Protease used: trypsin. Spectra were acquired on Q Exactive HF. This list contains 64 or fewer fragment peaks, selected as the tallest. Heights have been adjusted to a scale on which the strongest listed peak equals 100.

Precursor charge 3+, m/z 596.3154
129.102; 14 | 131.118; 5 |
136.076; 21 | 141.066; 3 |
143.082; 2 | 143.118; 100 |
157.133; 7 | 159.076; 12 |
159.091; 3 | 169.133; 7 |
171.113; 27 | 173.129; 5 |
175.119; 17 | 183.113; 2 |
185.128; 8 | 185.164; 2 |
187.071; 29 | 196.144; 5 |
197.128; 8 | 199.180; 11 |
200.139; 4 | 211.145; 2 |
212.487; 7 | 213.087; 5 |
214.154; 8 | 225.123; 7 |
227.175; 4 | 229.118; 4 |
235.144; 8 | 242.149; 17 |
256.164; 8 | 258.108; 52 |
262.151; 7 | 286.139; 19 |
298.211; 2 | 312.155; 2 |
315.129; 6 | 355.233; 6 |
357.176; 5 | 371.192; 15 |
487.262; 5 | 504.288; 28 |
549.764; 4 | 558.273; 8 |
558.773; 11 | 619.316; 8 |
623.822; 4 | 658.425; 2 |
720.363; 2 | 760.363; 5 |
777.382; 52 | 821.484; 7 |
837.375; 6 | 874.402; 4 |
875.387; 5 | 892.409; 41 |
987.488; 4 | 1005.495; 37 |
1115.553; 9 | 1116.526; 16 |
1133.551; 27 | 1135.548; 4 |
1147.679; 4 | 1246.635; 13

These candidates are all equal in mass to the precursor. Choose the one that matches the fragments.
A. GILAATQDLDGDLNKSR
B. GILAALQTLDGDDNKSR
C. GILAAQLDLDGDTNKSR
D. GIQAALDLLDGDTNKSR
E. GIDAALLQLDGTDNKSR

It's E: GIDAALLQLDGTDNKSR.

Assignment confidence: secure, 99%
Marked peaks:
- internal GT-H2O, 141.066
- internal AA, 143.082
- a_2, 143.118
- internal AL-CO, 157.133
- internal GT, 159.076
- b_2, 171.113
- y_1, 175.119
- internal AL, 185.128
- internal DA, 187.071
- internal LL-CO, 199.180
- internal LQ-CO, 214.154
- internal LL, 227.175
- internal ID, 229.118
- internal LQ, 242.149
- internal AAL, 256.164
- internal DAA, 258.108
- y_2, 262.151
- b_3, 286.139
- internal ALL, 298.211
- internal LLQ, 355.233
- b_4, 357.176
- internal IDAA, 371.192
- y_4-NH3, 487.262
- y_4, 504.288
- y_10-H2O++, 558.273
- y_10-H2O++ isotope, 558.773
- y_5, 619.316
- y_11++, 623.822
- y_6, 720.363
- y_7-NH3, 760.363
- y_7, 777.382
- y_8-H2O, 874.402
- y_8-NH3, 875.387
- y_8, 892.409
- y_9-H2O, 987.488
- y_9, 1005.495
- y_10-NH3, 1116.526
- y_10, 1133.551
- y_11, 1246.635